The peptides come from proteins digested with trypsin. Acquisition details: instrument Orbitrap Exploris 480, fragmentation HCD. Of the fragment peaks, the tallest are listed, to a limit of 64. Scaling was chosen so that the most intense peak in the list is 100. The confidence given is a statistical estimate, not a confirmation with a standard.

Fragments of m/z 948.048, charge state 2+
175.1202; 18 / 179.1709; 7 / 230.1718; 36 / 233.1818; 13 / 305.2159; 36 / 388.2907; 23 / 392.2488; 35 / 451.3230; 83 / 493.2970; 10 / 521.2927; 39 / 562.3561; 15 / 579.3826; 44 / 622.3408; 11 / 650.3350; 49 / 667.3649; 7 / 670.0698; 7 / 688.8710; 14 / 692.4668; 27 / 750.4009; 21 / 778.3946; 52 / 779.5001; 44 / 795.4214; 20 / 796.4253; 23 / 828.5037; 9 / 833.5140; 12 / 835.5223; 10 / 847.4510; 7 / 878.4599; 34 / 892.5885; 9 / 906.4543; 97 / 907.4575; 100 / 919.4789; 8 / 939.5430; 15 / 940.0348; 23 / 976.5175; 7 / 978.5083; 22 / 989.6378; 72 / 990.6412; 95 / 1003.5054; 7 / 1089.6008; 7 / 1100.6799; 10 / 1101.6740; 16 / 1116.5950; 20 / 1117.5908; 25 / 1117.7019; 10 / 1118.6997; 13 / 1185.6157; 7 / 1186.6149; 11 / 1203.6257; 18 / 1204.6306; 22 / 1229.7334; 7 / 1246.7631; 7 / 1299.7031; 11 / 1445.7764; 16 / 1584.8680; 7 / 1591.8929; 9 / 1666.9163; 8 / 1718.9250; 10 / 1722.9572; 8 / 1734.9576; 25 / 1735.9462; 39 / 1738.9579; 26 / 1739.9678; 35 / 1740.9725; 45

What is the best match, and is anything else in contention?
(+304.21)-SEEQQPLSLQK(+304.21)
Confidence: 99%
Other contenders: none in contention

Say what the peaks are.
907.4575 is b5+i | 906.4543 is b5 | 451.3230 is y1 | 989.6378 is y6 | 778.3946 is b4 | 650.3350 is b3 | 779.5001 is y4 | 579.3826 is y2 | 521.2927 is b2 | 305.2159 is whole tag | 392.2488 is b1 | 878.4599 is a5 | 692.4668 is y3 | 1117.5908 is b7+i | 1204.6306 is b8+i | 750.4009 is a4 | 1116.5950 is b7 | 1203.6257 is b8 | 562.3561 is y2-NH3 | 1118.6997 is y7+i | 622.3408 is a3 | 1117.7019 is y7 | 493.2970 is a2 | 1100.6799 is y7-NH3 | 892.5885 is y5 | 1003.5054 is b6 | 1185.6157 is b8-H2O

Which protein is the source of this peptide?
Kinase suppressor of Ras 2 (Ksr2, Q3UVC0), residues 9 to 19.

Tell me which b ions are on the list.
b1, b2, b3, b4, b5, b6, b7 and b8.